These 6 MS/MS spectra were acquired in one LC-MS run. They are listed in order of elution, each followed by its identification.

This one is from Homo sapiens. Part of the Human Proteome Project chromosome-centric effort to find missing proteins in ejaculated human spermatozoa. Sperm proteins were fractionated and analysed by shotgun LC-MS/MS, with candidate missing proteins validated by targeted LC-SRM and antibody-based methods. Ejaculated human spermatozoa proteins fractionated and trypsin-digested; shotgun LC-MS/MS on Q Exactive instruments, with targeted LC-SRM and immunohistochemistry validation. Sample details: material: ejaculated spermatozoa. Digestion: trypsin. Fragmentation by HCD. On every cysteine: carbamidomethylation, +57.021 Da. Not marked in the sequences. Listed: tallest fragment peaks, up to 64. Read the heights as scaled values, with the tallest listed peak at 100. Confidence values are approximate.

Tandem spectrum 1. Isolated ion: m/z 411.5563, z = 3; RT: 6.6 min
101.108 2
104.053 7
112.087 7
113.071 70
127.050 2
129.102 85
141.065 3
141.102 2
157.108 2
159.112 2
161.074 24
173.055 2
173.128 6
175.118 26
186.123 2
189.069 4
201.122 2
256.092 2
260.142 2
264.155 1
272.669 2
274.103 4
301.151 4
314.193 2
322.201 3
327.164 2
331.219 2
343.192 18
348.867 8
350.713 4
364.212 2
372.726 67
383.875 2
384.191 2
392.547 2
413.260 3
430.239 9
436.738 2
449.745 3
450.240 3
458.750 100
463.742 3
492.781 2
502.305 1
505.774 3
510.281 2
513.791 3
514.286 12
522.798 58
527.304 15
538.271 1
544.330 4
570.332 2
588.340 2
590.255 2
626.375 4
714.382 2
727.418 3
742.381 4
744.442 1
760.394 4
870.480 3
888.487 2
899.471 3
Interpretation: GMKGDTVNVRR (99%)
Cleavages seen: 9 of 10
Protein: Outer dense fiber protein 2 (ODF2, Q5BJF6)
Species: Homo sapiens
Peak annotations: 458.750 y8++, 372.726 y6++, 522.798 y9++, 175.118 y1+, 161.074 a2+, 527.304 y4-NH3+, 514.286 y9-NH3++, 430.239 y7++, 348.867 y9+++, 104.053 immonium M, 112.087 immonium R-NH3, 173.128 internal TV-CO, 274.103 internal GDT, 626.375 y5-NH3+, 189.069 b2+, 544.330 y4+, 301.151 internal KGD, 449.745 y8-H2O++, 450.240 y8-NH3++, 513.791 y9-H2O++, 899.471 y8-NH3+, 322.201 y5++, 727.418 y6-NH3+, 413.260 y3-NH3+, 157.108 y1-H2O+, 201.122 internal TV, 314.193 y2-NH3+, 260.142 internal MK, 101.108 immonium K, 392.547 y10+++, 256.092 internal GDT-H2O, 590.255 b6+, 272.669 y4++, 186.123 internal KG, 364.212 y6-NH3++, 173.055 internal GD, 331.219 y2+, 264.155 y4-NH3++, 744.442 y6+

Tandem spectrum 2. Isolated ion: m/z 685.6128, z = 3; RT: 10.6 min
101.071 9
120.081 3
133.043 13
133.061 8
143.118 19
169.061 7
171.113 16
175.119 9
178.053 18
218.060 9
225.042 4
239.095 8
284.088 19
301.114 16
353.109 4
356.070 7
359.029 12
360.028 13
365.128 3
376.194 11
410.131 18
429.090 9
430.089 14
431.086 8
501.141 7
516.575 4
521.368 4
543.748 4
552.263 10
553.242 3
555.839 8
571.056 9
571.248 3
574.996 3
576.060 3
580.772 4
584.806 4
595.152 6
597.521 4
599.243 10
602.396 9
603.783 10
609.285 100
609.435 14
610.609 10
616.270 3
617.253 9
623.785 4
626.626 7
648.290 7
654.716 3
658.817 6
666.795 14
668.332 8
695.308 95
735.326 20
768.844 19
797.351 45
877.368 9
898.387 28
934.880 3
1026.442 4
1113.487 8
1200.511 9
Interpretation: EGDCGFGDGGPSGASGRDNSR (99%)
Cleavages seen: 11 of 20
Protein: Carboxypeptidase D (CPD, O75976)
Species: Homo sapiens
Peak annotations: 609.285 y13++, 695.308 y15++, 797.351 y17++, 768.844 y16++, 284.088 b3-H2O+, 666.795 y14++, 133.043 immonium C(cam), 376.194 y3+, 552.263 y11++, 877.368 y18++, 175.119 y1+, 218.060 internal CG, 501.141 b5-H2O+, 169.061 b2-H2O+, 580.772 y12++, 543.748 y11-NH3++, 120.081 immonium F, 934.880 y19++, 365.128 internal CGF

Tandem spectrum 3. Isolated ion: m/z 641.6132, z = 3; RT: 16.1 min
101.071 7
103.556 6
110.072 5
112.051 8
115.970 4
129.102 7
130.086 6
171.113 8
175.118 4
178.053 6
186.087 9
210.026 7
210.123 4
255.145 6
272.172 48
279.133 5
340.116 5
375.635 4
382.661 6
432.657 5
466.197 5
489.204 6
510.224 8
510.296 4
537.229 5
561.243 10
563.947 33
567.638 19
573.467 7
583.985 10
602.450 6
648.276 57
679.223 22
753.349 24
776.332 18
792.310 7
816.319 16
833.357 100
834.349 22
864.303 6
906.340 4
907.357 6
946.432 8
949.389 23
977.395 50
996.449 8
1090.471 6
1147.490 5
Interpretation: SCRCDIGGALGQSCEPR (99%)
Cleavages seen: 10 of 16
Protein: Laminin subunit alpha-5 (LAMA5, O15230)
Species: Homo sapiens
Peak annotations: 833.357 y7+, 648.276 y5+, 977.395 b9+, 272.172 y2+, 949.389 a9+, 679.223 b5+, 776.332 y6+, 816.319 y7-NH3+, 561.243 y4+, 186.087 internal GQ, 946.432 y8+, 171.113 internal IG, 101.071 immonium Q, 792.310 b6+, 255.145 y2-NH3+, 489.204 b9++, 1090.471 b10+, 537.229 b10-NH3++, 1147.490 b11+, 340.116 b5++, 906.340 b8+, 175.118 y1+

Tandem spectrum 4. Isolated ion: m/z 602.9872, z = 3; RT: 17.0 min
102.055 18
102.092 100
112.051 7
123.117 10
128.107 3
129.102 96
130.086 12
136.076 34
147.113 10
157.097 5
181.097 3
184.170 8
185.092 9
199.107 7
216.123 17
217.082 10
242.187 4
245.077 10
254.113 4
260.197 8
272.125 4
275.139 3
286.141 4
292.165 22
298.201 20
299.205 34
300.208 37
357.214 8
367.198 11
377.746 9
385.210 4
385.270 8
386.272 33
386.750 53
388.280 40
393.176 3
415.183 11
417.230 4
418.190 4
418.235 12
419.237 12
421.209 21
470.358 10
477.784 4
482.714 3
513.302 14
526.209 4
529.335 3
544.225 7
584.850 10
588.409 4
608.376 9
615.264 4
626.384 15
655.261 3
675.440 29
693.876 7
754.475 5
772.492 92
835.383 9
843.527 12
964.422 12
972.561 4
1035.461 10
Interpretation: YKEPTTDEAPSSIKIK (99%)
Cleavages seen: 9 of 15
Protein: Fibrous sheath-interacting protein 2 (FSIP2, Q5CZC0)
Species: Homo sapiens
Peak annotations: 129.102 y1-H2O+, 772.492 y7+, 386.750 y7++, 136.076 immonium Y, 675.440 y6+, 292.165 b2+, 421.209 b3+, 102.055 immonium E, 626.384 internal PSSIKI, 513.302 internal PSSIK, 964.422 b8+, 130.086 y1-NH3+, 843.527 y8+, 415.183 internal PTTD, 1035.461 b9+, 147.113 y1+, 835.383 b7+, 377.746 y7-H2O++, 260.197 y2+, 693.876 y13++, 544.225 internal PTTDE, 754.475 y7-H2O+, 477.784 y9-H2O++, 418.190 b7++, 615.264 internal PTTDEA, 588.409 y5+, 385.210 internal PSSI, 242.187 y2-H2O+, 254.113 internal PSS-H2O, 272.125 internal PSS, 972.561 y9+, 482.714 b8++, 275.139 b2-NH3+

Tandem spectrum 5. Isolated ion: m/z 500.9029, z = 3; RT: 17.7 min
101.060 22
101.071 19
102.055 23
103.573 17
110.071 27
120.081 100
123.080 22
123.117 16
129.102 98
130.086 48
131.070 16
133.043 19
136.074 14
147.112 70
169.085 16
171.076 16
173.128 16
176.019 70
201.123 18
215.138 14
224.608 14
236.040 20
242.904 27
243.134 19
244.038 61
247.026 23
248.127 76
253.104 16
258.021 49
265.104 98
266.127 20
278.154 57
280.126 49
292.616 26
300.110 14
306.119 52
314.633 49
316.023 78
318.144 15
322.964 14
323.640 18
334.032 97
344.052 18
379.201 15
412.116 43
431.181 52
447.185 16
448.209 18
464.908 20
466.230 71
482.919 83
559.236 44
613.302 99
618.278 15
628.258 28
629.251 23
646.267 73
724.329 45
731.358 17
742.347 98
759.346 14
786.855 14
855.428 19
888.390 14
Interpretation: CRNQSLEFSTMK (99%)
Cleavages seen: 9 of 11
Protein: A-kinase anchor protein 4 (AKAP4, Q5JQC9)
Species: Homo sapiens
Peak annotations: 120.081 immonium F, 613.302 y5+, 742.347 y6+, 129.102 y1-H2O+, 646.267 b5+, 466.230 y4+, 147.112 y1+, 278.154 y2+, 431.181 b3+, 280.126 b4++, 314.633 b5-H2O++, 130.086 y1-NH3+, 724.329 y6-H2O+, 559.236 b4+, 628.258 b5-H2O+, 102.055 immonium E, 629.251 b5-NH3+, 101.071 immonium Q, 243.134 internal LE, 133.043 a1+, 855.428 y7+, 323.640 b5++, 201.123 internal SL, 731.358 a6+, 173.128 internal SL-CO, 379.201 y3+, 618.278 a5+, 888.390 b7+, 300.110 b2-NH3+, 215.138 internal LE-CO, 759.346 b6+

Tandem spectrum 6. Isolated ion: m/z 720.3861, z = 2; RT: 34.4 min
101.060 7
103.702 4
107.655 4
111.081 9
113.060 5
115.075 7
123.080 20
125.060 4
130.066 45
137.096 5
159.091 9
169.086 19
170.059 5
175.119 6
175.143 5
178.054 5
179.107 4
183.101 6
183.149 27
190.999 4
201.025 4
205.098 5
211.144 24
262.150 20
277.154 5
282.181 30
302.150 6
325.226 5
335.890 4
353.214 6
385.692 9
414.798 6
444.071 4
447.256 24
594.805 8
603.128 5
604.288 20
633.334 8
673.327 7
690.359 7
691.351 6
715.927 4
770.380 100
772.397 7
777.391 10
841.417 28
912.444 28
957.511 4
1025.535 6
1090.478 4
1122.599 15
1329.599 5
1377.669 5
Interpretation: FGLPLAAPPAQDSR (99%)
Cleavages seen: 9 of 13
Protein: Phospholipid-transporting ATPase IK (ATP8B3, O60423)
Species: Homo sapiens
Peak annotations: 770.380 y7+, 282.181 internal PLA, 841.417 y8+, 912.444 y9+, 262.150 y2+, 1122.599 y11+, 385.692 y7++, 673.327 y6+, 175.119 y1+, 1025.535 y10+, 205.098 b2+